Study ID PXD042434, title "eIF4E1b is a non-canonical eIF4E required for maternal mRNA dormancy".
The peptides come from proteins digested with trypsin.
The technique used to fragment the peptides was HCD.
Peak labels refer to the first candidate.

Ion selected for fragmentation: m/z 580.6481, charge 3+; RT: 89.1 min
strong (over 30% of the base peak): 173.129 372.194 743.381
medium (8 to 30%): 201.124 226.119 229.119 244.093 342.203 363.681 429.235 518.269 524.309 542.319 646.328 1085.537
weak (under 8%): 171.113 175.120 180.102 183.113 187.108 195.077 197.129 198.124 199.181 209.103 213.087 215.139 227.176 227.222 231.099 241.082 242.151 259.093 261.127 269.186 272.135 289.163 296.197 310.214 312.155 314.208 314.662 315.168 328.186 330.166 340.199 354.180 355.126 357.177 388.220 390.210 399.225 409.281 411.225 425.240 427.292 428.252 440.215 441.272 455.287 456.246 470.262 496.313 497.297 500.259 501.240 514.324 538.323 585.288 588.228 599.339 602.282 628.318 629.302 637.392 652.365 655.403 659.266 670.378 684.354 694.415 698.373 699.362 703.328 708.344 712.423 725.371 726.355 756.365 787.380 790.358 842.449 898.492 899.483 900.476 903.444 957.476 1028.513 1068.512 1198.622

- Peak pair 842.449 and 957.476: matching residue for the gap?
  The gap comes to 115.027. The residue that fits is aspartate (D), residue mass 115.027.

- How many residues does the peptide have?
  16 residues in total.

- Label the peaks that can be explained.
  175.120 y1 +R; 289.163 y2 +N; 390.210 y3 +T; 518.269 y4 +Q; 646.328 y5 +Q; 743.381 y6 +P; 372.194 y6²⁺; 842.449 y7 +V; 957.476 y8 +D; 1028.513 y9 +A; 1085.537 y10 +G; 1198.622 y11 +L; 201.124 b2 +TV; 314.208 b3 +I; 429.235 b4 +D; 542.319 b5 +L; 655.403 b6 +L; 712.423 b7 +G; 898.492 b9 +AD; 272.135 y2-NH3; 500.259 y4-H2O; 501.240 y4-NH3; 628.318 y5-H2O; 629.302 y5-NH3; 314.662 y5-H2O²⁺; 725.371 y6-H2O; 726.355 y6-NH3; 363.681 y6-NH3²⁺; 1068.512 y10-NH3; 183.113 b2-H2O; 296.197 b3-H2O; 411.225 b4-H2O; 524.309 b5-H2O; 637.392 b6-H2O; 694.415 b7-H2O; 173.129 a2; 514.324 a5; 171.113 internal LG; 197.129 internal VP; 198.124 internal PQ-CO; 199.181 internal LL-CO; 226.119 internal PQ; 227.176 internal LL; 229.119 internal ID; 242.151 internal LGA; 244.093 internal GAD; 312.155 internal DVP; 328.186 internal VID; 342.203 internal IDL; 354.180 internal PQQ; 357.177 internal LGAD; 399.225 internal DLLG; 440.215 internal DVPQ; 441.272 internal VIDL; 455.287 internal IDLL

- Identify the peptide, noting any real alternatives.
  TVIDLLGADVPQQTNR, secure

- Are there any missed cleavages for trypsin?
  None.

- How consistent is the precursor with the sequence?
  m/z (calc) = 580.6477; error = +0.6 ppm.

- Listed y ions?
  y1, y2, y3, y4, y5, y6, y7, y8, y9, y10 and y11.